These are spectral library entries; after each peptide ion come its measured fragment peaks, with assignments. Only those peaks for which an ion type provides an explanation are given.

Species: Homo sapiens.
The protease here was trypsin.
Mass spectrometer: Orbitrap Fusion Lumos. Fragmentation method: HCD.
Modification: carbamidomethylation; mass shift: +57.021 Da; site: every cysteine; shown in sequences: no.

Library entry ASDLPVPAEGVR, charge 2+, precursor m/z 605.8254
(131.081 15) [a2]
(141.066 24) [b2-H2O]
(158.092 14) [y1-NH3]
(159.076 26) [b2]
(169.097 16) [internal PA]
(169.133 56) [internal PV-CO]
(175.119 39) [y1]
(183.149 29) [internal LP-CO]
(197.128 55) [internal PV]
(201.123 53) [internal DL-CO]
(211.144 39) [internal LP]
(229.119 14) [internal DL]
(256.093 202) [b3-H2O]
(274.103 403) [b3]
(298.139 11) [internal PAE]
(314.674 62) [y6(2+)]
(316.150 22) [internal SDL]
(331.210 34) [y3]
(359.192 93) [a4]
(387.188 32) [b4]
(412.735 22) [y8(2+)]
(469.276 19) [y9(2+)]
(484.239 16) [b5]
(611.318 14) [y6-NH3]
(628.341 379) [y6]
(727.408 44) [y7]
(807.443 16) [y8-NH3]
(824.462 999) [y8]
(937.549 17) [y9]
(1052.567 21) [y10]
(1053.567 24) [y10 13C]
P(correct): 99%

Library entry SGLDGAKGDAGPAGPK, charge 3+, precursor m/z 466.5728
(127.086 65) [internal GP-CO]
(129.102 999) [y1-H2O]
(130.086 73) [y1-NH3]
(143.117 220) [internal GL-CO]
(145.060 162) [b2]
(147.112 107) [y1]
(155.081 99) [internal GP]
(159.076 53) [internal DA-CO]
(171.112 51) [internal GL]
(173.055 62) [internal DG]
(187.071 52) [internal DA]
(200.139 54) [internal AK]
(201.123 141) [internal LD-CO]
(226.118 83) [internal AGP]
(226.154 63) [y2-H2O]
(229.118 59) [internal LD]
(235.142 51) [y5(2+)]
(240.134 61) [b3-H2O]
(244.092 53) [internal DGA]
(244.165 174) [y2]
(258.144 88) [b3]
(286.139 88) [internal GLD]
(301.187 200) [y3]
(372.224 44) [y4]
(449.243 315) [y10(2+)]
(469.276 156) [y5]
(484.763 95) [y11(2+)]
(513.272 612) [y12(2+)]
(526.299 209) [y6]
(561.780 73) [y13-H2O(2+)]
(562.277 148) [y13-NH3(2+)]
(570.786 977) [y13(2+)]
(597.336 323) [y7]
(618.322 51) [y14-H2O(2+)]
(627.330 205) [y14(2+)]
(655.839 289) [y15(2+)]
(712.363 151) [y8]
(769.384 920) [y9]
(784.351 44) [b9-NH3]
(801.381 42) [b9]
(897.478 171) [y10]
P(correct): 99%

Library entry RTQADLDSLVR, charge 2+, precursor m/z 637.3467
(157.108 173) [y1-H2O]
(158.092 176) [y1-NH3]
(175.119 881) [y1]
(257.160 114) [y2-NH3]
(274.188 97) [y2]
(474.303 928) [y4]
(572.278 524) [b5]
(628.340 270) [prec-H2O(2+)]
(628.835 593) [prec-NH3(2+)]
(783.366 122) [b7-NH3]
(800.388 999) [b7]
(869.406 107) [b8-H2O]
(887.421 231) [b8]
(982.496 118) [b9-H2O]
(983.481 116) [b9-NH3]
(1000.502 210) [b9]
(1071.577 167) [a10]
(1099.567 333) [b10]
P(correct): 99%

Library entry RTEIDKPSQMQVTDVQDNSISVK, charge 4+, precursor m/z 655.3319
(187.107 61) [internal SV]
(217.082 82) [internal TD]
(228.134 60) [internal QV]
(244.092 42) [internal QD]
(246.181 42) [y2]
(260.106 40) [internal QM]
(313.150 39) [internal PSQ]
(333.213 216) [y3]
(341.182 48) [internal DKP]
(387.199 77) [b3]
(412.219 151) [b7-NH3(2+)]
(436.727 74) [y8-H2O(2+)]
(446.297 58) [y4]
(500.283 91) [b4]
(505.593 75) [b13(3+)]
(519.766 61) [b9-NH3(2+)]
(528.278 168) [b9(2+)]
(533.330 98) [y5]
(585.287 48) [b10-NH3(2+)]
(593.798 170) [b10(2+)]
(615.310 258) [b5]
(647.373 173) [y6]
(648.822 38) [b11-H2O(2+)]
(649.316 121) [b11-NH3(2+)]
(657.827 349) [b11(2+)]
(698.357 41) [b12-H2O(2+)]
(698.851 75) [b12-NH3(2+)]
(707.361 232) [b12(2+)]
(743.405 132) [b6]
(745.375 47) [y7-NH3]
(748.880 50) [b13-H2O(2+)]
(749.378 57) [b13-NH3(2+)]
(757.887 69) [b13(2+)]
(762.399 635) [y7]
(806.891 108) [b14-NH3(2+)]
(815.399 999) [b14(2+)]
(856.424 57) [b15-NH3(2+)]
(864.934 95) [b15(2+)]
(872.447 64) [y8-H2O]
(873.433 305) [y8-NH3]
(890.458 472) [y8]
(989.524 78) [y9]
(1055.548 38) [b9]
(1087.528 67) [y10-NH3]
(1104.553 109) [y10]
(1205.600 65) [y11]
P(correct): 99%

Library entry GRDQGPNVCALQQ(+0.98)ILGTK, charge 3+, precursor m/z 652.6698
(171.112 116) [internal LG]
(199.180 954) [internal IL-CO]
(212.103 140) [internal PN]
(227.175 728) [internal IL]
(232.075 118) [internal CA]
(242.149 119) [internal LQ]
(248.160 103) [y2]
(305.182 532) [y3]
(345.158 92) [internal CAL]
(354.657 105) [b7-NH3(2+)]
(371.193 97) [internal LQQ(+0.98)]
(385.724 112) [y7-H2O(2+)]
(404.191 162) [b8-NH3(2+)]
(412.704 391) [b8(2+)]
(418.266 304) [y4]
(451.270 124) [y8(2+)]
(457.214 162) [b4]
(484.208 121) [b9-NH3(2+)]
(492.721 88) [b9(2+)]
(514.237 299) [b5]
(519.725 139) [b10-NH3(2+)]
(528.238 253) [b10(2+)]
(531.350 209) [y5]
(566.803 144) [y10(2+)]
(660.393 427) [y6]
(713.331 83) [b13(2+)]
(725.332 822) [b7]
(770.440 115) [y7-H2O]
(771.426 263) [y7-NH3]
(788.451 944) [y7]
(796.403 244) [a8]
(824.399 615) [b8]
(901.534 809) [y8]
(955.549 87) [y9-NH3]
(972.571 999) [y9]
(984.434 116) [b9]
(1027.466 112) [a10]
(1055.467 380) [b10]
(1115.581 83) [y10-NH3]
(1132.602 826) [y10]
(1168.547 137) [b11]
(1231.675 128) [y11]
P(correct): 99%